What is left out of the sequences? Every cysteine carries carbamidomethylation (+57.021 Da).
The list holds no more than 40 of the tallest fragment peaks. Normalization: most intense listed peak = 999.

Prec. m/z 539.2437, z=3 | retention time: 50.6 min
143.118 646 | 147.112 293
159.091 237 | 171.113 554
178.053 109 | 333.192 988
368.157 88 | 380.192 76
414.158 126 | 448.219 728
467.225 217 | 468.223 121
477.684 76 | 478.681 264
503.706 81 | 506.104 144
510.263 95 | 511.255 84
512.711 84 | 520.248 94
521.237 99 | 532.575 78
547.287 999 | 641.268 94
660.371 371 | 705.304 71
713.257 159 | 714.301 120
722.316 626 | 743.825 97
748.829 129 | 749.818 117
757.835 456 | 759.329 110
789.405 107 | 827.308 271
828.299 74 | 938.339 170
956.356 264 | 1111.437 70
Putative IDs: {"VASSSAADNEIVDWK with an aluminium ion in place of three protons (+23.958 Da); the site is not settled": "90%"}
From protein: Pre-mRNA-splicing factor cwf28 (cwf28, O43031) | Protein positions: 99-113 | Species: Schizosaccharomyces pombe | Measured neutral mass: 1614.709 Da
Annotated peaks: a2 (143.12), y1 (147.11), Imm-W (159.09), b2 (171.11), y2 (333.19), y3 (448.22), y4 (547.29), y5 (660.37), y13-18^2+ (714.30), y14-18^2+ (749.82), b9 (827.31), b10-18 (938.34), b10 (956.36)

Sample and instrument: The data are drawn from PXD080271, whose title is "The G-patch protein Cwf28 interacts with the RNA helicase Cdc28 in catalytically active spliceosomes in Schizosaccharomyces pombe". Sampled organism(s): Schizosaccharomyces pombe. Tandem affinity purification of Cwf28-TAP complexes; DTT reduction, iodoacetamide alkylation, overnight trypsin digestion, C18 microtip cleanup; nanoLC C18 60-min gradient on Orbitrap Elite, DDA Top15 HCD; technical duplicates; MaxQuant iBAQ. Recorded for this sample: strain: h- cwf28-TAP::KanMX4; genotype: Cwf28 C-terminally TAP-tagged; material: tandem affinity purification eluate from cells; treatment: bait: Cwf28-TAP; medium: YE + 5S, 32 °C; extract: tandem affinity purification, tryptic digest. Enzyme used for proteolysis: trypsin. Fragment spectra were generated by HCD and measured on LTQ Orbitrap Elite.